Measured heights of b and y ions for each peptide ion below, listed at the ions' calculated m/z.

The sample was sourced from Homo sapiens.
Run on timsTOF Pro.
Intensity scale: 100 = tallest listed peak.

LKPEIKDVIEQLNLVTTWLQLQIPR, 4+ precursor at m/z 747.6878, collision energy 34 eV
<peaks>
272.17   69 "y2"
385.26   8 "y3"
468.28   52 "b4"
513.31   69 "y4"
626.40   29 "y5"
647.37   69 "b11²⁺"
703.92   52 "b12²⁺"
754.46   23 "y6"
760.94   100 "b13²⁺"
817.48   79 "b14²⁺"
867.54   47 "y7"
917.54   88 "b16²⁺"
968.06   36 "b17²⁺"
1053.62   25 "y8"
1255.72   14 "y10"
</peaks>

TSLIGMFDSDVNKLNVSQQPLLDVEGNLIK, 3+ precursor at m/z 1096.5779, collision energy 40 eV
<peaks>
260.20   13 "y2"
415.26   49 "b4"
472.28   35 "b5"
544.35   66 "y5"
603.32   67 "b6"
605.86   78 "y11²⁺"
673.39   46 "y6"
733.91   17 "y13²⁺"
750.39   100 "b7"
772.46   28 "y7"
777.43   72 "y14²⁺"
818.41   58 "b15²⁺"
826.96   86 "y15²⁺"
865.41   54 "b8"
867.94   57 "b16²⁺"
887.48   48 "y8"
911.46   52 "b17²⁺"
975.49   65 "b18²⁺"
1000.57   46 "y9"
1039.51   63 "b19²⁺"
1113.65   31 "y10"
1144.58   49 "b21²⁺"
1166.54   15 "b11"
1168.64   46 "y21²⁺"
1201.13   70 "b22²⁺"
1210.70   9 "y11"
1258.64   52 "b23²⁺"
1308.17   66 "b24²⁺"
1343.21   65 "y24²⁺"
1408.73   69 "y25²⁺"
1437.24   66 "y26²⁺"
1466.82   26 "y13"
</peaks>

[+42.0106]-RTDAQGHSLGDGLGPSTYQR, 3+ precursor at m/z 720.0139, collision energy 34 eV
<peaks>
300.17   100 "b2"
461.24   62 "y8²⁺"
567.29   75 "y4"
836.91   55 "y16²⁺"
872.42   53 "y17²⁺"
929.94   86 "y18²⁺"
</peaks>

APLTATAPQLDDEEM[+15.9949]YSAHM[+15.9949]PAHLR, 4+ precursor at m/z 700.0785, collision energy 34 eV
<peaks>
282.18   58 "b3"
370.70   30 "y6²⁺"
383.23   58 "b4"
454.27   72 "b5"
496.30   67 "y4"
518.26   68 "y9²⁺"
555.31   65 "b6"
593.35   64 "y5"
599.79   80 "y10²⁺"
626.35   86 "b7"
673.31   60 "y11²⁺"
723.40   15 "b8"
737.83   91 "y12²⁺"
740.39   44 "y6"
851.46   72 "b9"
859.87   73 "y14²⁺"
877.45   45 "y7"
917.38   100 "y15²⁺"
964.55   17 "b10"
973.92   52 "y16²⁺"
1198.58   7 "y10"
</peaks>

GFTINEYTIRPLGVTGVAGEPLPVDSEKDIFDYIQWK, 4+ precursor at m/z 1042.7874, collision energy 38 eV
<peaks>
306.14   96 "b3"
533.27   56 "b5"
598.31   51 "b10²⁺"
662.31   39 "b6"
737.40   46 "y5"
781.42   29 "b14²⁺"
786.39   37 "y12²⁺"
825.38   29 "b7"
831.95   67 "b15²⁺"
860.46   52 "b16²⁺"
909.99   16 "b17²⁺"
926.43   16 "b8"
945.51   77 "b18²⁺"
1038.54   100 "b20²⁺"
1039.51   13 "b9"
1047.03   55 "y17²⁺"
1140.07   63 "y19²⁺"
1175.58   37 "y20²⁺"
1253.63   49 "y22²⁺"
1304.15   33 "y23²⁺"
1405.75   48 "b12"
1561.84   28 "b14"
</peaks>

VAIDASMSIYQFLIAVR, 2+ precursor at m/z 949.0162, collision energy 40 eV
<peaks>
274.19   17 "y2"
284.20   34 "b3"
345.22   100 "y3"
399.22   29 "b4"
458.31   25 "y4"
470.26   36 "b5"
557.29   27 "b6"
571.39   63 "y5"
688.33   23 "b7"
718.46   8 "y6"
775.37   25 "b8"
846.52   22 "y7"
888.45   27 "b9"
1009.58   43 "y8"
1122.67   19 "y9"
1179.57   26 "b11"
1340.74   10 "y11"
1427.77   27 "y12"
</peaks>

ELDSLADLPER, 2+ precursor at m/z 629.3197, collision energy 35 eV
<peaks>
243.13   100 "b2"
401.21   94 "y3"
445.19   40 "b4"
514.30   71 "y4"
629.31   83 "b6"
629.33   77 "y5"
700.36   68 "y6"
813.45   48 "y7"
900.48   40 "y8"
1015.51   20 "y9"
1128.59   90 "y10"
</peaks>

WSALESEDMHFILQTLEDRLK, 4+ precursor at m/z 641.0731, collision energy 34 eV
<peaks>
345.16   64 "b3"
416.30   32 "y3"
437.75   81 "y7²⁺"
531.32   66 "y4"
587.28   36 "b5"
660.37   58 "y5"
667.28   91 "b11²⁺"
688.40   95 "y11²⁺"
723.82   15 "b12²⁺"
773.45   44 "y6"
822.45   49 "y13²⁺"
874.50   58 "y7"
944.49   62 "y15²⁺"
988.00   100 "y16²⁺"
1002.56   34 "y8"
1109.06   40 "y18²⁺"
1115.64   53 "y9"
1228.73   20 "y10"
</peaks>